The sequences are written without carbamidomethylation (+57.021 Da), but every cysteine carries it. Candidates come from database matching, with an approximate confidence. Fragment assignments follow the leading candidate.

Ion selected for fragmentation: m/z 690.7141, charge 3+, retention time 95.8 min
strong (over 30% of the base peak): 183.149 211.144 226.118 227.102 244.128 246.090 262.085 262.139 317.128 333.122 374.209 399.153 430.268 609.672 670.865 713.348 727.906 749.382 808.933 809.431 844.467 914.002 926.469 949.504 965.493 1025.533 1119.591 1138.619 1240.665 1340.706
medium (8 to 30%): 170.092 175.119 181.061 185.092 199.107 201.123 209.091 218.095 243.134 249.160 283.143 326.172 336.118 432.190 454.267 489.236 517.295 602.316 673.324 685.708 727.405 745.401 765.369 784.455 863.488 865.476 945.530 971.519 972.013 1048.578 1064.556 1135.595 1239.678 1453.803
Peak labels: 914.002: y16++, 926.469: y8+, 809.431: y14++ isotope, 226.118: b2-H2O+, 808.933: y14++, 244.128: b2+, 1025.533: y9+, 374.209: int PIY, 713.348: y6+, 670.865: y12++, 1340.706: y12+, 262.139: y2+, 609.672: y16+++, 1138.619: y10+, 727.906: y13++ isotope, 227.102: b2-NH3+, 727.405: y13++, 1239.678: y11+, 326.172: int DPI, 1453.803: y13+, 489.236: int DPIY, 972.013: y17++ isotope, 865.476: y15++, 454.267: b4+, 971.519: y17++
Match: KDPIYLTTIVGRPPQEDK
P(correct): 0.99
Not ruled out: n/a
Precursor mass error: +2.3 ppm
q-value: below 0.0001
Protein match: Uncharacterized protein aq_1612 (aq_1612, O67542)
Measured neutral mass: 2069.120 Da

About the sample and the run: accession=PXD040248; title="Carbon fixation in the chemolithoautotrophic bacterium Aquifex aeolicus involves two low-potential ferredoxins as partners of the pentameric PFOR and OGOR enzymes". The material is from Aquifex aeolicus. The proteins were cleaved with trypsin. Acquisition: HCD on Q Exactive.